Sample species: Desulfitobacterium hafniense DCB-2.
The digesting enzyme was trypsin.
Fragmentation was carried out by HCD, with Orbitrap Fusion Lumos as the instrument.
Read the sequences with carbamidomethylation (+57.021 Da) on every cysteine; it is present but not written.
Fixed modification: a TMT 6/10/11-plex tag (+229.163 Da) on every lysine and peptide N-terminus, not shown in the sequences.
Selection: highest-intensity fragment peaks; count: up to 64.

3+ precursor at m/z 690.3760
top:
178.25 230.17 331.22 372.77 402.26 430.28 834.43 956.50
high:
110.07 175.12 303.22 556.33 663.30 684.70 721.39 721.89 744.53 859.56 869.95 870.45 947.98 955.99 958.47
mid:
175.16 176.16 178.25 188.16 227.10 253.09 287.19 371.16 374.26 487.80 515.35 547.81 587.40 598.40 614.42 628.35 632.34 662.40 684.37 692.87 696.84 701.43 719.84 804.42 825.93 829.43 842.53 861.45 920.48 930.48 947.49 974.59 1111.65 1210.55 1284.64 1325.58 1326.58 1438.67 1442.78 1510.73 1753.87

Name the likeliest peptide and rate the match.
TAPEGSGEHDDLVKR
Confidence in the match: 99%

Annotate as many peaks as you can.
immonium H (110.07), y1 (175.12), internal PE (227.10), tag ion (230.17), internal HD (253.09), a1 (303.22), b1 (331.22), internal PEGS (371.16), y4^2 (372.77), a2 (374.26), b2 (402.26), y5^2 (430.28), y6^2 (487.80), y2-NH3 (515.35), y7-NH3^2 (547.81), y7^2 (556.33), y3-NH3 (614.42), b4 (628.35), b11^2 (663.30), p-H2O^3 (684.37), p-NH3^3 (684.70), y10^2 (692.87), b12^2 (719.84), y11^2 (721.39), y11^2 isotope (721.89), y4 (744.53), b7 (829.43), y13^2 (834.43), y5-NH3 (842.53), y5 (859.56), y14^2 (869.95), y14^2 isotope (870.45), a8 (930.48), b8 (958.47), y6 (974.59), y7 (1111.65), b10 (1210.55), b11 (1325.58), b11 isotope (1326.58), b12 (1438.67)

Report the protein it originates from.
Signal peptidase I (Dhaf_3289, B8G2F7), residues 71 to 85.

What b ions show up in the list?
b1, b2, b4, b7, b8, b10, b11 and b12.

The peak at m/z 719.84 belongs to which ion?
At m/z 719.84 the ion is b12^2, which denotes the first 12 residues (TAPEGSGEHDDL), charge 2+.

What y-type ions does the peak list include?
y1, y4, y5, y6, y7, y10, y11, y13 and y14.